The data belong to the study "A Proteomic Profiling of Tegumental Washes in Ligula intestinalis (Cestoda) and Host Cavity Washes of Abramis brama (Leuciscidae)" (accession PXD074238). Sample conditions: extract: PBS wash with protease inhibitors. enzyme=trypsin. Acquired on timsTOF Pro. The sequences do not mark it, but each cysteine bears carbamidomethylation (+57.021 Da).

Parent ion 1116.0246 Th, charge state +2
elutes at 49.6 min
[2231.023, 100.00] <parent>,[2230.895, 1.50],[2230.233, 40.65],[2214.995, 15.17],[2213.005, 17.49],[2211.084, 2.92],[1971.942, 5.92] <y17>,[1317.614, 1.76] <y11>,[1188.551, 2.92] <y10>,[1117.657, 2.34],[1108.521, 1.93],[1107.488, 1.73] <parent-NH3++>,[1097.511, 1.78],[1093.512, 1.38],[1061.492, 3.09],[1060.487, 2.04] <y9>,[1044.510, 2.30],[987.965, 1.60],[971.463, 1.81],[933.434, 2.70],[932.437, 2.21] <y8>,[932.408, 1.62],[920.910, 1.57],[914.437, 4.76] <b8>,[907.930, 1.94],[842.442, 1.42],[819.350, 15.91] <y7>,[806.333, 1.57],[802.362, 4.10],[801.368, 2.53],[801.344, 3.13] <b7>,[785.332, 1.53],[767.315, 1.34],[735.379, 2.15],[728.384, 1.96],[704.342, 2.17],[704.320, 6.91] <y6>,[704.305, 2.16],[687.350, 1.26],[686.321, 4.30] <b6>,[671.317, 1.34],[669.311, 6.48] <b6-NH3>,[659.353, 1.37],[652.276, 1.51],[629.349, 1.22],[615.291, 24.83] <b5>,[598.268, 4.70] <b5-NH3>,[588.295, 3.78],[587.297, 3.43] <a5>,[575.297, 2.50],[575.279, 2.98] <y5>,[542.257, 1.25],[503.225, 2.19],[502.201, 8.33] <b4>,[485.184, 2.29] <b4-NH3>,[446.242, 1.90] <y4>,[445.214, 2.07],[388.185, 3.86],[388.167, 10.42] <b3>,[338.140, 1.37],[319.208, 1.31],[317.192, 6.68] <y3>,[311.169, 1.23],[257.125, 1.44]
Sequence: MQQNIADLEQQLDEEEAAR (very strong, 99%)
Precursor error: +7.8 ppm
Bonds covered: 15 of 18
Neutral mass: 2230.035 Da